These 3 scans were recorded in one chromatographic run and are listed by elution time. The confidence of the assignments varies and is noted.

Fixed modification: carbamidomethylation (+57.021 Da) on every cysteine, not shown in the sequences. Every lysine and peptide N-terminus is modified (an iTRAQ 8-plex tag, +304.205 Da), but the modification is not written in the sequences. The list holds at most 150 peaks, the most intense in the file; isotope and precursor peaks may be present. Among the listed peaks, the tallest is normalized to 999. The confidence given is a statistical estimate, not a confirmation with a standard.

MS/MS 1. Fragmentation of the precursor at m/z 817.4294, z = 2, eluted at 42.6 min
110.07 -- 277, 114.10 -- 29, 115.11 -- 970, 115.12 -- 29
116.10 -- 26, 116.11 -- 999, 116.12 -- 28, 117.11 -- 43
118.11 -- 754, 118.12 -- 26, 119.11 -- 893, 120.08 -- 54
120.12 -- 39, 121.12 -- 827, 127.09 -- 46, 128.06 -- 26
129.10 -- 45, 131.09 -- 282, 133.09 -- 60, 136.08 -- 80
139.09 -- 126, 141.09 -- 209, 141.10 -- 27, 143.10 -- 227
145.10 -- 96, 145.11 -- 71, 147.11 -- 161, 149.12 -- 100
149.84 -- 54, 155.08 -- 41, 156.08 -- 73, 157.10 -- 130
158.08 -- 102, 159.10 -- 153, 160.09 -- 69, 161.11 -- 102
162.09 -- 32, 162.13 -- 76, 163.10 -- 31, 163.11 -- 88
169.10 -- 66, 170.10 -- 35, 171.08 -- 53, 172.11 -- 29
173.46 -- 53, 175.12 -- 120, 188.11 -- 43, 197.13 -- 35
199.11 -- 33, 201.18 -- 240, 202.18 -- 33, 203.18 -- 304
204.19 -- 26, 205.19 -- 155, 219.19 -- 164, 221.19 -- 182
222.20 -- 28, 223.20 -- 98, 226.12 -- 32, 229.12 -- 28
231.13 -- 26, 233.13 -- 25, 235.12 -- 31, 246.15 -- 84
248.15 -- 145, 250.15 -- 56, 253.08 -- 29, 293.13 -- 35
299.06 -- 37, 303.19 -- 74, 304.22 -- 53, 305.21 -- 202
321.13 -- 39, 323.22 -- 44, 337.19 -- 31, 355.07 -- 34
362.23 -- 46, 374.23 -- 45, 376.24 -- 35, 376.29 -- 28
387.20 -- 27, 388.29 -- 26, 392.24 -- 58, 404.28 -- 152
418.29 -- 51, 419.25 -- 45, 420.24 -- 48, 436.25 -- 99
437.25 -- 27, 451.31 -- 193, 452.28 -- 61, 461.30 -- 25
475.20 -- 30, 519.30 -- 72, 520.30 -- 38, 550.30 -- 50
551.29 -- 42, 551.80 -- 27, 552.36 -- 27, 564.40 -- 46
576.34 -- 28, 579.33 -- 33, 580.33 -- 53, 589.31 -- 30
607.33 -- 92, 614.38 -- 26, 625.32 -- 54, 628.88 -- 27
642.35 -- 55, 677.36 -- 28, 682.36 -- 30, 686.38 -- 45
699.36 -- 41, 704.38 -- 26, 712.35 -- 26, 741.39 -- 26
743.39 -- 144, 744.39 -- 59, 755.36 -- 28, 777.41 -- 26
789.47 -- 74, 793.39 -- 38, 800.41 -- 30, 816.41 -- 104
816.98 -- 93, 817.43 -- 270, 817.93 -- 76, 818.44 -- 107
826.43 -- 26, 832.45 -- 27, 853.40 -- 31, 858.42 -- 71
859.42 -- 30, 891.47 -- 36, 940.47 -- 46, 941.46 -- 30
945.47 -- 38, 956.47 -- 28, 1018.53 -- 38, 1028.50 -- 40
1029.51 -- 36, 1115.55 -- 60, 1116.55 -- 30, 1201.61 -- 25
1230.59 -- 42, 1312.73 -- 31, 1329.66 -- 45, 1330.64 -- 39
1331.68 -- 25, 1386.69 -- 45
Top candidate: VDGTVDTPPCLR
P(correct): 80%
Ion assignments: 115.11 [tag reporter], 115.12 [tag reporter], 116.11 [tag reporter], 116.12 [tag reporter], 117.11 [tag reporter], 118.11 [tag reporter], 118.12 [tag reporter], 119.11 [tag reporter], 120.12 [tag reporter], 121.12 [tag reporter], 175.12 [y(1)], 376.29 [a(1)], 404.28 [b(1)], 519.30 [b(2)], 520.30 [b(2) isotope], 576.34 [b(3)], 625.32 [y(5)-NH3], 642.35 [y(5)], 743.39 [y(6)], 744.39 [y(6) isotope], 817.43 [precursor++], 817.93 [precursor++ isotope], 858.42 [y(7)], 891.47 [b(6)], 940.47 [y(8)-NH3], 1115.55 [y(10)], 1116.55 [y(10) isotope], 1230.59 [y(11)]

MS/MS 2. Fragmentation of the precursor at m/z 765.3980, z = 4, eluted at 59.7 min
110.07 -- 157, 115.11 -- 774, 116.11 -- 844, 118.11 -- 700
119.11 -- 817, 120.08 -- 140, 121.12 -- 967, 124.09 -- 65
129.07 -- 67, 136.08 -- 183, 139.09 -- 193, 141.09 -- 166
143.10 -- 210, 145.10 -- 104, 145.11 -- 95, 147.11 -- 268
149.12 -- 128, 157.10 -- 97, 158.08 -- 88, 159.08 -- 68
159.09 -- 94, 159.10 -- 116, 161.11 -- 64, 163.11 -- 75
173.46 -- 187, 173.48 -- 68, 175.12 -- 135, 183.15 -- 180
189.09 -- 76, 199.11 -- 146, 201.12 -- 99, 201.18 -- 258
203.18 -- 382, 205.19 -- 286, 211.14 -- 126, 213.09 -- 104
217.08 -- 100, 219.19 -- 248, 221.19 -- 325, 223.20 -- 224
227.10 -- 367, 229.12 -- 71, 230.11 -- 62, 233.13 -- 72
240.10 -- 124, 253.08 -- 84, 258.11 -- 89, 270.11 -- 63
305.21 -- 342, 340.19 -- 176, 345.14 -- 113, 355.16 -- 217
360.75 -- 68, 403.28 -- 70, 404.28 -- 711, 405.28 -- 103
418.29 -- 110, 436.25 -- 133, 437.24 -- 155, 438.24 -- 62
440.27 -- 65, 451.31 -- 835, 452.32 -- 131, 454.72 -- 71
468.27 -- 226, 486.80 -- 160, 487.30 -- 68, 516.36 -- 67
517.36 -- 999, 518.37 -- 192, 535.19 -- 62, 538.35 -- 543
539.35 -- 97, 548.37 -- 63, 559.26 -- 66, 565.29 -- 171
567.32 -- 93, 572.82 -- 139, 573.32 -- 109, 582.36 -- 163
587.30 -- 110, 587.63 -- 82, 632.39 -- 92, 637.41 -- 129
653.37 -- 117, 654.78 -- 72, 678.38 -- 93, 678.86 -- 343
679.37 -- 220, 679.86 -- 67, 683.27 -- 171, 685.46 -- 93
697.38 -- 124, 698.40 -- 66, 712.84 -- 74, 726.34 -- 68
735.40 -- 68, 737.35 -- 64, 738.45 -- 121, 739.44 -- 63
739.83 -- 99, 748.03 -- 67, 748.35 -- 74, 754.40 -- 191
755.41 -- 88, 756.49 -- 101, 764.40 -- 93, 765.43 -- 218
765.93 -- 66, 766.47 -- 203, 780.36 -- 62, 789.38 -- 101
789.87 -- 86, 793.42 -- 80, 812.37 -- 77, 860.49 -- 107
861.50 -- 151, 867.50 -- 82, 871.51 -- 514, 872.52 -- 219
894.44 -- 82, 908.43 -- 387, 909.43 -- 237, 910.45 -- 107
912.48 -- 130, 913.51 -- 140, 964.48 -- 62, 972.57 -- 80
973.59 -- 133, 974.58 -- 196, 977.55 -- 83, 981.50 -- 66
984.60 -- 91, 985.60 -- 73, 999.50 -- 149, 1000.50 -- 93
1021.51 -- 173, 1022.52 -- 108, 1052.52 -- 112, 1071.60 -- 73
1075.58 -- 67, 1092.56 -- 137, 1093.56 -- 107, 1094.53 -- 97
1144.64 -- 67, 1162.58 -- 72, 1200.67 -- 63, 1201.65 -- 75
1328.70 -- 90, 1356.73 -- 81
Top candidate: none found

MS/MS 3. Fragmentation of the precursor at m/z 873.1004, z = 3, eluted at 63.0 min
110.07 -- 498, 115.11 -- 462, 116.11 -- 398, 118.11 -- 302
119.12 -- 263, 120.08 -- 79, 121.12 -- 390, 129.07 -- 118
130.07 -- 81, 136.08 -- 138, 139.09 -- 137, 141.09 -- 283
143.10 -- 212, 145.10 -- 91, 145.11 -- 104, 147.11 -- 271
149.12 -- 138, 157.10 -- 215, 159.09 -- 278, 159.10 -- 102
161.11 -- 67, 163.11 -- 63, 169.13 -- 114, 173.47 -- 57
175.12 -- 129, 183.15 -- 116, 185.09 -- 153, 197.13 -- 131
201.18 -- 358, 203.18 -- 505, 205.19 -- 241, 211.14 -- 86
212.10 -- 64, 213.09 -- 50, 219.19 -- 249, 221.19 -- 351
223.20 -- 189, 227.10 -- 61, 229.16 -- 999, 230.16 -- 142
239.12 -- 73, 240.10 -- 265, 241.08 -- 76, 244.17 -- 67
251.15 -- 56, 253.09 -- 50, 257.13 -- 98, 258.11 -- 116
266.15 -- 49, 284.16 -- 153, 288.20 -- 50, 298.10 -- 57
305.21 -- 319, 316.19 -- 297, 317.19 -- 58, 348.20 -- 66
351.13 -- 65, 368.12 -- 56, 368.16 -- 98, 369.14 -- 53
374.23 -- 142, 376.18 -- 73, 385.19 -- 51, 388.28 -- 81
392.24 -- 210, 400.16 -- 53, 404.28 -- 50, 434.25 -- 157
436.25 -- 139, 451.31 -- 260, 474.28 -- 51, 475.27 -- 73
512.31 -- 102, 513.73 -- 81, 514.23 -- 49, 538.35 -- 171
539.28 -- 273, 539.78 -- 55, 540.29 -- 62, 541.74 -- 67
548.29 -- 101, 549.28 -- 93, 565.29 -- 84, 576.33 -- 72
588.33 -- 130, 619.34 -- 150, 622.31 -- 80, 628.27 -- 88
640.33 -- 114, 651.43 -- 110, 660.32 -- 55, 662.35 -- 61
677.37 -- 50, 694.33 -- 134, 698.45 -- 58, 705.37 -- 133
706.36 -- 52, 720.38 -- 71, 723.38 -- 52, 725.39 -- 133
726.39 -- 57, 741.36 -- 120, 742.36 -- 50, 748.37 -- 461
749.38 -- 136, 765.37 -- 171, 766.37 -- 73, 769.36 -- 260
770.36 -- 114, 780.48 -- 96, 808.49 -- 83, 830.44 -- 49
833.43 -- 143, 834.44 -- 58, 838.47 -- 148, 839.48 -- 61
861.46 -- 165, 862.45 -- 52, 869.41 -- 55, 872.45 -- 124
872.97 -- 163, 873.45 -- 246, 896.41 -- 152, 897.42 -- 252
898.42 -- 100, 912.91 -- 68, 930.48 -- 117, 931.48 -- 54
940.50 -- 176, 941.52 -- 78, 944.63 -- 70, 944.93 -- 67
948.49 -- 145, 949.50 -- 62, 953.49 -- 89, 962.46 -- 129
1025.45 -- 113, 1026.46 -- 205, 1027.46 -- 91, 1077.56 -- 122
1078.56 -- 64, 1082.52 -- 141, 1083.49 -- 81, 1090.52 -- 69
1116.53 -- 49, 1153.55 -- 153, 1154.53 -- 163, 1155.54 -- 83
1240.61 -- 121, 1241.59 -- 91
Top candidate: ENAEISWDQSAEDLHNWIR
P(correct): 90%
Modified residues: only the fixed ones
Calculated mass: 2616.2511 Da
Explained intensity: 26%
Ion assignments: 110.07 [imm. H], 115.11 [tag reporter], 116.11 [tag reporter], 118.11 [tag reporter], 119.12 [tag reporter], 121.12 [tag reporter], 159.09 [imm. W], 175.12 [y(1)], 288.20 [y(2)], 434.25 [b(1)], 474.28 [y(3)], 588.33 [y(4)], 619.34 [b(3)], 725.39 [y(5)], 726.39 [y(5) isotope], 748.37 [b(4)], 749.38 [b(4) isotope], 838.47 [y(6)], 839.48 [y(6) isotope], 861.46 [b(5)], 930.48 [b(6)-H2O], 948.49 [b(6)], 949.50 [b(6) isotope], 953.49 [y(7)], 1026.46 [y(17)-H2O++], 1082.52 [y(8)], 1083.49 [y(18)-H2O++], 1240.61 [y(10)]
Likely interfering peptide: MEEAMEGATATLHCELSK (3+), giving 538.35 [y(2)], 651.43 [y(3)], 765.37 [b(4)], 780.48 [y(4)], 896.41 [b(5)], 940.50 [y(5)], 1025.45 [b(6)], 1077.56 [y(6)]

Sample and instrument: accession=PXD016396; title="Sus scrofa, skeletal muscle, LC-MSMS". The sample analysed here came from Sus scrofa domesticus. Weaned piglets were fed a control diet (1.31% lysine), a lysine-deficient diet (0.83%), or a lysine-deficient diet followed by rescue with the control level, to test whether satellite cells and the mTORC1 pathway mediate lysine-driven muscle growth. Longissimus dorsi muscle from day 28 was analysed by 8-plex iTRAQ proteomics, with the three diet groups multiplexed in each run. Experimental condition: run type: fraction series; strain: Duroc x Landrace x Large White crossbred; material: longissimus dorsi skeletal muscle; multiplexed diets: control (1.31% lysine), lysine deficiency (0.83% lysine), lysine rescue, pooled reference; fraction: 12. Enzymatic digestion was performed using trypsin. Tandem mass spectra were obtained on Orbitrap Fusion by means of HCD fragmentation.